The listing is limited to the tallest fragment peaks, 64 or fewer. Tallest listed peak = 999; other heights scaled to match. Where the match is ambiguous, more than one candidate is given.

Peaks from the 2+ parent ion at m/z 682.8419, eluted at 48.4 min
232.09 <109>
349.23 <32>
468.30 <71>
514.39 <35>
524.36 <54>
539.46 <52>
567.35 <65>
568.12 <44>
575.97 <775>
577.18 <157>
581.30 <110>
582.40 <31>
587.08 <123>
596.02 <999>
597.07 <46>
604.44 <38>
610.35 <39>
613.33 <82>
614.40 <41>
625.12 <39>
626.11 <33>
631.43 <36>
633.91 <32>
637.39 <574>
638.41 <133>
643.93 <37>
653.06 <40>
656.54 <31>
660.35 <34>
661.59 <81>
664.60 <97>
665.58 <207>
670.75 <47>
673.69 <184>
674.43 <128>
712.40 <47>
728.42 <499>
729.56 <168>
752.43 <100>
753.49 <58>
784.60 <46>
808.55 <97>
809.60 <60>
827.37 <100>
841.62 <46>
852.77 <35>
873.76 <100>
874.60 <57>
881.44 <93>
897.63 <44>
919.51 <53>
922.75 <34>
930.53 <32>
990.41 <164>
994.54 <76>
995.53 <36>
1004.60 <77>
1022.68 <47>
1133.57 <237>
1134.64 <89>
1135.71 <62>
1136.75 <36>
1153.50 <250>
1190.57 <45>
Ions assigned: 596.02 -> b10^2+, 575.97 -> y9^2+, 637.39 -> y5, 728.42 -> b6, 1133.57 -> b9, 673.69 -> precursor-18^2+, 729.56 -> b6 13C, 638.41 -> y5 13C, 232.09 -> y2, 752.43 -> y6, 881.44 -> y7, 1134.64 -> b9 13C, 613.33 -> b5, 1004.60 -> b8, 994.54 -> y8, 753.49 -> y6 13C, 524.36 -> y4, 841.62 -> b7, 1190.57 -> b10, 614.40 -> b5 13C, 995.53 -> y8 13C
Proposed peptide: VDRLEDLYEGR - 0.99
Modified residues: none
Elemental formula: C58H93N17O21
Monoisotopic mass: 1363.6732 Da
Backbone bonds with an ion: 9 of 10
Order not shown by the fragments: V1-D2

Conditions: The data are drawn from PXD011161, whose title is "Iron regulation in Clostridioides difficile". Sampled organism(s): Clostridioides difficile 050-P50-2011. The study examines how Clostridioides difficile adapts to iron limitation and what role the ferric uptake regulator Fur plays, using transcriptomics, proteomics and metabolomics. Wild type and a fur mutant were grown in minimal medium with low (0.2 µM) or high (15 µM) iron and harvested in exponential phase. Conditions of this sample: material: cells (cytoplasmic proteome); genotype: wild type; treatment: low iron; dose: 0.2 µM iron; time: exponential growth phase; medium: Clostridium difficile minimal medium (CDMM). Proteolysis: trypsin. Instrument = LTQ Orbitrap Elite; fragmentation = CID. Fragment tolerance: 0.5 m/z.